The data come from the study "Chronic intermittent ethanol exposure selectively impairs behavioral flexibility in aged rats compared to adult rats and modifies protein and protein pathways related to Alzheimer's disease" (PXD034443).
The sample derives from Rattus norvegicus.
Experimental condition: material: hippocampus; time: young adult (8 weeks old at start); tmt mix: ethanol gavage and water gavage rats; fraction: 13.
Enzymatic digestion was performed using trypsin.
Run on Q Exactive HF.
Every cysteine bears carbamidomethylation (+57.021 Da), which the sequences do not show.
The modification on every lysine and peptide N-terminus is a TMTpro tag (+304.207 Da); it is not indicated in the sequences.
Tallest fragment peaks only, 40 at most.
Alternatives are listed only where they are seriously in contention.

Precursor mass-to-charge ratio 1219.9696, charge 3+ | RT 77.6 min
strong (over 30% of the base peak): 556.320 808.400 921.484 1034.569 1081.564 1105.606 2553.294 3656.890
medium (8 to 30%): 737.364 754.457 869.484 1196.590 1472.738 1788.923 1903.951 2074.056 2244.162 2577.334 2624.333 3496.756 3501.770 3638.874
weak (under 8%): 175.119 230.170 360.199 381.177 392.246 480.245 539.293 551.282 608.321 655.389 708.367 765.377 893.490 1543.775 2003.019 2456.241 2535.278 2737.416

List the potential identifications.
SSEEALIAPPDAVAVDCKDPDDVVPVGQR (prob. 99%)

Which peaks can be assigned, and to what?
175.119 y1
360.199 y3
556.320 y5
655.389 y6
754.457 y7
869.484 y8
1081.564 y10
1196.590 y11
1788.923 y13
1903.951 y14
2003.019 y15
2074.056 y16
2244.162 y18
2456.241 y20
2553.294 y21
2624.333 y22
2737.416 y23
392.246 b1
608.321 b3
737.364 b4
808.400 b5
921.484 b6
1034.569 b7
1105.606 b8
2577.334 b19
539.293 y5-NH3
2535.278 y21-H2O
893.490 a6
381.177 internal-APPD
480.245 internal-PPDAV
551.282 internal-PPDAVA
708.367 internal-DCK

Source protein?
Integral membrane protein 2B (Itm2b, Q5XIE8), residues 22 to 50.

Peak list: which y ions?
y1, y3, y5, y6, y7, y8, y10, y11, y13, y14, y15, y16, y18, y20, y21, y22 and y23.

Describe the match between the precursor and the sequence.
The calculated value is m/z 1219.9690, and the resulting error is +0.5 ppm.